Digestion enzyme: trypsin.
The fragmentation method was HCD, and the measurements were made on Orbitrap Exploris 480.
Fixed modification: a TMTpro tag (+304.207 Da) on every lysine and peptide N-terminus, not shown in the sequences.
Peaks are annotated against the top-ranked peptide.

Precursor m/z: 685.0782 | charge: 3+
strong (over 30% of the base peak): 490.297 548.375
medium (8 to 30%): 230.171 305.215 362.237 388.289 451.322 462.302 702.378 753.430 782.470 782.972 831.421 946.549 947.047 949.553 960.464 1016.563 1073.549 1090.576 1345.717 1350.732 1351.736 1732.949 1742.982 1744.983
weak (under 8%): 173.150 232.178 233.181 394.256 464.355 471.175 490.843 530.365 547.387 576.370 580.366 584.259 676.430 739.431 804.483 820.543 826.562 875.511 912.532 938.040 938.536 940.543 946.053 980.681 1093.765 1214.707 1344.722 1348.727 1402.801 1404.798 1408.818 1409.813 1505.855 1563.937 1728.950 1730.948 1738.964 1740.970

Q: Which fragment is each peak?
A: [(451.322, "y1"), (548.375, "y2"), (980.681, "y3"), (490.843, "y3^2"), (1093.765, "y4"), (547.387, "y4^2"), (676.430, "y6^2"), (1563.937, "y8"), (782.470, "y8^2"), (362.237, "b1"), (490.297, "b2"), (702.378, "b4"), (831.421, "b5"), (960.464, "b6"), (1073.549, "b7"), (1505.855, "b8"), (753.430, "b8^2"), (530.365, "y2-18"), (462.302, "a2"), (471.175, "int PDEE"), (584.259, "int PDEEL"), (804.483, "int EELK"), (1016.563, "int PDEELK"), (305.215, "intact tag"), (782.972, "y8^2 iso1")]

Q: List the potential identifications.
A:
- GQPDEELKPK	99%